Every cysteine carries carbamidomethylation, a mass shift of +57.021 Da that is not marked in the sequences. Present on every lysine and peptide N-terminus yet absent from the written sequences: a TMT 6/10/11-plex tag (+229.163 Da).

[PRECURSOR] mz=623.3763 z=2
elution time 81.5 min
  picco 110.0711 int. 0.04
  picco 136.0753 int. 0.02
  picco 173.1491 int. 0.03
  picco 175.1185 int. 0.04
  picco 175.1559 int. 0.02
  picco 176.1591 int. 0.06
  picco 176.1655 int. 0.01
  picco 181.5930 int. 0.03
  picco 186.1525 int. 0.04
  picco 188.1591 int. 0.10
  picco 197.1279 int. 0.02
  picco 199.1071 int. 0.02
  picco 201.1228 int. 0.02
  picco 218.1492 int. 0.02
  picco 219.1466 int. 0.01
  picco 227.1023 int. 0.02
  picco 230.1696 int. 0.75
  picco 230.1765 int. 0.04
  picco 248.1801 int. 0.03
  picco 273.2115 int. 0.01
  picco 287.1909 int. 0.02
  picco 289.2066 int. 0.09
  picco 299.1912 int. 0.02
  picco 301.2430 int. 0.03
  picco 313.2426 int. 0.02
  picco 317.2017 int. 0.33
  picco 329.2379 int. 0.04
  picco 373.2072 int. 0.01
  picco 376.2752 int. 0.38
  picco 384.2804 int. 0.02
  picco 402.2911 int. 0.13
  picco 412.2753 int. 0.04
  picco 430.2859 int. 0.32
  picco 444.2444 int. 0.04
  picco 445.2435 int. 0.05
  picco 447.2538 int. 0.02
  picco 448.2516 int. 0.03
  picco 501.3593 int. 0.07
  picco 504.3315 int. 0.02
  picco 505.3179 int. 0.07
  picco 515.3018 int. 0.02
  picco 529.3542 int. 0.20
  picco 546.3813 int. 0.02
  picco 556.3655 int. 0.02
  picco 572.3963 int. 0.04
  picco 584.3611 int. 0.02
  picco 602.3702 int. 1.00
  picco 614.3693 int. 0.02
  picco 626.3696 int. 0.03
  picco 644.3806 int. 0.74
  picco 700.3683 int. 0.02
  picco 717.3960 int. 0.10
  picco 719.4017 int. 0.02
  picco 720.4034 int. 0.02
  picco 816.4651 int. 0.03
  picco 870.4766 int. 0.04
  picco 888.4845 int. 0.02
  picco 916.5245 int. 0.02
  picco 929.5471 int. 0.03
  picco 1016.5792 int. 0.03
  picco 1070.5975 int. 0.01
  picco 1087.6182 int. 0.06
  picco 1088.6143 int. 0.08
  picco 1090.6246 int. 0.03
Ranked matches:
- SLVDPEK	favoured, 70%
Measured neutral mass: 1244.738 Da
Annotation: internal PE-CO at 199.11, internal PE at 227.10, whole tag at 230.17, a1+ at 289.21, b1+ at 317.20, y1+ at 376.28, a2+ at 402.29, b2-H2O+ at 412.28, b2+ at 430.29, a3+ at 501.36, y2+ at 505.32, b3+ at 529.35, y3-H2O+ at 584.36, y3+ at 602.37, parent-H2O++ at 614.37, b4-H2O+ at 626.37, b4+ at 644.38, y4-NH3+ at 700.37, y4+ at 717.40, y5+ at 816.47, b6+ at 870.48, y6+ at 929.55

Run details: The biological material was derived from Sus scrofa domesticus. Lung proteins extracted by boiling in SDS/NP-40 lysis buffer, BCA and in-gel quantitation, TMT 11-plex labelling, peptide fractionation, Orbitrap LC-MS with MS2, SPS-MS3 or RTS-MS3 acquisition. enzyme=trypsin. Data were collected with HCD fragmentation on Orbitrap Fusion Lumos.